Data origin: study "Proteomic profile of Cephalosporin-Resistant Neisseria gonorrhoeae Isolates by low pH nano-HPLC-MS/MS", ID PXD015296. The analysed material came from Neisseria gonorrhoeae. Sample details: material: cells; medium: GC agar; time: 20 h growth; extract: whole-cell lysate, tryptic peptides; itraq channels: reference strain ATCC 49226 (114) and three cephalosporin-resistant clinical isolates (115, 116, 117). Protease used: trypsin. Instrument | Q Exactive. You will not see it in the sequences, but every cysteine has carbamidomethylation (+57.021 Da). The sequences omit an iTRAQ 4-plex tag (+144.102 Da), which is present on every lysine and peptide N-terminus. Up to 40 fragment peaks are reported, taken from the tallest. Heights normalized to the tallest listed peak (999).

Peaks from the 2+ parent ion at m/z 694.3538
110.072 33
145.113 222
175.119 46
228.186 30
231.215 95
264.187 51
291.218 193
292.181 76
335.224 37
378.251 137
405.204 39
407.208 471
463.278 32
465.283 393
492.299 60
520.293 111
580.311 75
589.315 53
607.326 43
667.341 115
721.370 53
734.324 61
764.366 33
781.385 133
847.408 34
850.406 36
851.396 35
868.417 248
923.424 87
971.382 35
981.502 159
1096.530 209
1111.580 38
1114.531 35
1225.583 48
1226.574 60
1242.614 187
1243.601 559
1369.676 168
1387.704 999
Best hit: FDLSNSDSSK [confident]
Modifications: only the fixed ones
Monoisotopic mass: 1386.6871 Da
Backbone bonds with an ion: 9 of 9
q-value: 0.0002
Precursor neutral mass: 1386.693 Da
Order not shown by the fragments: none
Peak assignments:
291.218 → y(1)
378.251 → y(2)
465.283 → y(3)
580.311 → y(4)
667.341 → y(5)
781.385 → y(6)
868.417 → y(7)
981.502 → y(8)
1096.530 → y(9)
292.181 → b(1)
407.208 → b(2)
520.293 → b(3)
607.326 → b(4)
721.370 → b(5)
923.424 → b(7)
764.366 → y(6)-17
850.406 → y(7)-18
851.396 → y(7)-17
589.315 → b(4)-18
264.187 → a(1)
492.299 → a(3)
1387.704 → precursor